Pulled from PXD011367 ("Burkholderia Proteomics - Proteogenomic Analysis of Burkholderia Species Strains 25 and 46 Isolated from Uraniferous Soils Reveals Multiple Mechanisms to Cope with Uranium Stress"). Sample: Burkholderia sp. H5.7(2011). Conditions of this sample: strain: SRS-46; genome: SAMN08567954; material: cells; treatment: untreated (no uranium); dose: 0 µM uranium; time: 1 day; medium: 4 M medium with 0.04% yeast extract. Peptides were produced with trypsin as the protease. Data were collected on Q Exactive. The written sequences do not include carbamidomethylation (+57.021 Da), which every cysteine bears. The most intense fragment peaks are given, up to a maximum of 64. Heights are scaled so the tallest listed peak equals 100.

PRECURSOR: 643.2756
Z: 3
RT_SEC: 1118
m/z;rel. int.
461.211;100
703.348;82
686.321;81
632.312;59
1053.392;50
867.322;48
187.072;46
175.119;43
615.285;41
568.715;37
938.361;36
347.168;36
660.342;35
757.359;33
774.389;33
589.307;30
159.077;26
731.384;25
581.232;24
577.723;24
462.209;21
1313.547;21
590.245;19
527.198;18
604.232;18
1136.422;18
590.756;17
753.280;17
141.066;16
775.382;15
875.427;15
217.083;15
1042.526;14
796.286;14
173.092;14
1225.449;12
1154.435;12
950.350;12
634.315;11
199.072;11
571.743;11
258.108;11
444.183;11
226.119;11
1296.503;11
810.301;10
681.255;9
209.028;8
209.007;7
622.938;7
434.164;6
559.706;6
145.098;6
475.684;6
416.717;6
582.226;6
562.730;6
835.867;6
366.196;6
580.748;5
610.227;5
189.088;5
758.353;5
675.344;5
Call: GEAGEHGDGGADTAAK[Carbamyl]NGDR
Chance of being right: 0.90
Next best: none
Calculated mass: 1926.8052 Da
Error: -0.1 ppm
Intensity explained: 73%
Bond coverage: 14 of 19
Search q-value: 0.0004
Order not shown by the fragments: G1-E2, G4-H6, G7-D8, G18-D19
Marked peaks:
y1: 175.12
y3: 347.17
y4: 461.21
y5: 632.31
y6: 703.35
y7: 774.39
y8: 875.43
y17++: 835.87
b2: 187.07
b3: 258.11
b6: 581.23
b8: 753.28
b9: 810.30
b10: 867.32
b10++: 434.16
b11: 938.36
b12: 1053.39
b12++: 527.20
b13: 1154.44
b13++: 577.72
b15: 1296.50
y4-NH3: 444.18
y5-NH3: 615.29
y6-NH3: 686.32
y7-NH3: 757.36
b13-H2O: 1136.42
b13-H2O++: 568.72
b14-H2O++: 604.23
a2: 159.08
internal-TA-CO: 145.10
internal-TA: 173.09
internal-DT-CO: 189.09
internal-DT-H2O: 199.07
internal-DT: 217.08